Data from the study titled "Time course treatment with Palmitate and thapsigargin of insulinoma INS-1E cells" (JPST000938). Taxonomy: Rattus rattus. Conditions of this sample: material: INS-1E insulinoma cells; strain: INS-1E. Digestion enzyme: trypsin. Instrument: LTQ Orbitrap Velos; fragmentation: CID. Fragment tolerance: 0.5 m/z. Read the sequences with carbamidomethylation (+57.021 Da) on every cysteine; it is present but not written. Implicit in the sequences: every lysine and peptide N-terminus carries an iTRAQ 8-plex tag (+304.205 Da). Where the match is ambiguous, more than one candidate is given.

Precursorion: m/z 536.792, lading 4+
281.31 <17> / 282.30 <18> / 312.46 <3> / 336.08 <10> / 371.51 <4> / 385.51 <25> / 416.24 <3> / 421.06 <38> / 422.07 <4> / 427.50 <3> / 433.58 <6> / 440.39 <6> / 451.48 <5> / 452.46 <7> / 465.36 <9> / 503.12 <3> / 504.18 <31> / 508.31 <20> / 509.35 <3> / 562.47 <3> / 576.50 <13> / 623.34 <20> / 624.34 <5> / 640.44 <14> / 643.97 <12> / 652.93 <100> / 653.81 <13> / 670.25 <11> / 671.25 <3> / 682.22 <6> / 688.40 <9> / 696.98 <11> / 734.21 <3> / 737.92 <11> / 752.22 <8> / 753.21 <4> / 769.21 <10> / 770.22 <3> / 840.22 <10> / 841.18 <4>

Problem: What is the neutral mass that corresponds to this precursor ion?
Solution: 2143.139 Da. Working: subtract the proton mass 1.00728 from the m/z, then multiply by 4.

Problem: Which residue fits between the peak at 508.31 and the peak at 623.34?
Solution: Difference 115.03, in line with aspartate (D) (residue mass 115.03).

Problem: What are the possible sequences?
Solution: FAM[+15.9949]VAPDVQIEDGK
Match probability: 0.99

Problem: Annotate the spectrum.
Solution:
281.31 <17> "unassigned" / 282.30 <18> "unassigned" / 312.46 <3> "unassigned" / 336.08 <10> "unassigned" / 371.51 <4> "unassigned" / 385.51 <25> "unassigned" / 416.24 <3> "unassigned" / 421.06 <38> "unassigned" / 422.07 <4> "unassigned" / 427.50 <3> "unassigned" / 433.58 <6> "unassigned" / 440.39 <6> "unassigned" / 451.48 <5> "unassigned" / 452.46 <7> "unassigned" / 465.36 <9> "unassigned" / 503.12 <3> "unassigned" / 504.18 <31> "unassigned" / 508.31 <20> "y2" / 509.35 <3> "y2 13C" / 562.47 <3> "unassigned" / 576.50 <13> "b8++" / 623.34 <20> "y3" / 624.34 <5> "y3 13C" / 640.44 <14> "b9++" / 643.97 <12> "y9-H2O++" / 652.93 <100> "y9++" / 653.81 <13> "unassigned" / 670.25 <11> "b3" / 671.25 <3> "b3 13C" / 682.22 <6> "unassigned" / 688.40 <9> "y10++" / 696.98 <11> "b10++" / 734.21 <3> "y4-H2O" / 737.92 <11> "y11++" / 752.22 <8> "y4" / 753.21 <4> "y4 13C" / 769.21 <10> "b4" / 770.22 <3> "b4 13C" / 840.22 <10> "b5" / 841.18 <4> "b5 13C"

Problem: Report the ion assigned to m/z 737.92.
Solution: m/z 737.92 is due to y11++, that is, the last 11 residues (VAPDVQIEDGK), charge 2+.

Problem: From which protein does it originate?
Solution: SUMO-activating enzyme subunit 2 (Uba2, B1WC32, Rattus norvegicus), residues 472 to 485.